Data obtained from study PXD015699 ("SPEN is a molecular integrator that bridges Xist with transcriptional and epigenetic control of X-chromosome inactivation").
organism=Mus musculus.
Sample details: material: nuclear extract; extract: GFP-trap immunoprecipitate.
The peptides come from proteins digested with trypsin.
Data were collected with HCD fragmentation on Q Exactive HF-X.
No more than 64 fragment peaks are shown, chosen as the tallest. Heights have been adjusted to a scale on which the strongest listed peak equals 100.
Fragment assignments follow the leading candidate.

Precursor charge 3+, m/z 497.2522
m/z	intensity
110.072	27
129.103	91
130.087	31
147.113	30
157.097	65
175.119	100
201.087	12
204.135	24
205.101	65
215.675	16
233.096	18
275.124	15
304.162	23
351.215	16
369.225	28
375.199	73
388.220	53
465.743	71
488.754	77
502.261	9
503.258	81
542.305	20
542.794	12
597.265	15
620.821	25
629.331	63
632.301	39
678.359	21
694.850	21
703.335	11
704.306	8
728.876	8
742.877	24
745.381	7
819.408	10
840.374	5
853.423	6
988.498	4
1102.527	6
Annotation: 129.10 y1-H2O+, 130.09 y1-NH3+, 147.11 y1+, 204.14 y2+, 205.10 a2+, 233.10 b2+, 388.22 y4+, 502.26 y5+, 620.82 y11-NH3++, 629.33 y11++, 694.85 y12++, 745.38 precursor++, 988.50 b8+, 1102.53 b9+
Best candidate: TMVREKENNPSGK
Match probability: 99%
Modifications: none | Molecular formula: C60H104N20O22S | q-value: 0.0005 | Organism: Mus musculus